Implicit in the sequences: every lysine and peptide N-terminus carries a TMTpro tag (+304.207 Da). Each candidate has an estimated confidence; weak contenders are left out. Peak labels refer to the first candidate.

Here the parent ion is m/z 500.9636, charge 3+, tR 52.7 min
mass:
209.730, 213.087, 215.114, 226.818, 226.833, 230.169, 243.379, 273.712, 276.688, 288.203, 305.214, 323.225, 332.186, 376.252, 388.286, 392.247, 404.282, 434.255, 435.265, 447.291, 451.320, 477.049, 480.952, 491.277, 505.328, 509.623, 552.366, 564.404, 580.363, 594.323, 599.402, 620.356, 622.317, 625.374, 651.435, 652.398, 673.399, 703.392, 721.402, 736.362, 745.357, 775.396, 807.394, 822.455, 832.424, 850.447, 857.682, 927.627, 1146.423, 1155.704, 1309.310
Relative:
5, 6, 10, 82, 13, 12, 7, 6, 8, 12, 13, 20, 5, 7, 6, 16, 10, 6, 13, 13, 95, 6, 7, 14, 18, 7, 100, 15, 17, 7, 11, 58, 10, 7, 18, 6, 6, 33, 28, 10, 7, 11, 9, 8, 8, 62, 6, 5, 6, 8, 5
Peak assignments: 451.320 y1; 552.366 y2; 276.688 y2(2+); 651.435 y3; 392.247 b1; 505.328 b2; 620.356 b3; 721.402 b4; 850.447 b5; 703.392 b4-18; 822.455 a5; 305.214 intact tag
Ranking:
1. SLDTEVTK: 99%
Modified residues: only the fixed ones
Molecular formula: C53[13C]14H115N11[15N]4O22
Theoretical neutral mass: 1499.8692 Da
Precursor error: -0.2 ppm
Explained intensity: 52%
Bonds covered: 7 of 7
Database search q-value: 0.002
Protein's organism: Bdellovibrio bacteriovorus
Order taken from the database: none

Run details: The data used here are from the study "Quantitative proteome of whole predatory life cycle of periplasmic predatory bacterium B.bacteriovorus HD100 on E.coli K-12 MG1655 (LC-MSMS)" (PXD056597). The sample material stems from Bdellovibrio bacteriovorus HD100. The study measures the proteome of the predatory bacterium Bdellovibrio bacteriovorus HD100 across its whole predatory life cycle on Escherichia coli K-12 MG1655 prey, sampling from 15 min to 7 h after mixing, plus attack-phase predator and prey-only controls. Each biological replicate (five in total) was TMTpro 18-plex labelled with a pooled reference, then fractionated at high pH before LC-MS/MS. Experimental condition: strain: HD100 and K-12 MG1655; material: cell pellet; genotype: wild type; medium: Ca/HEPES buffer. The proteins underwent trypsin digestion. Acquired on Orbitrap Fusion Lumos.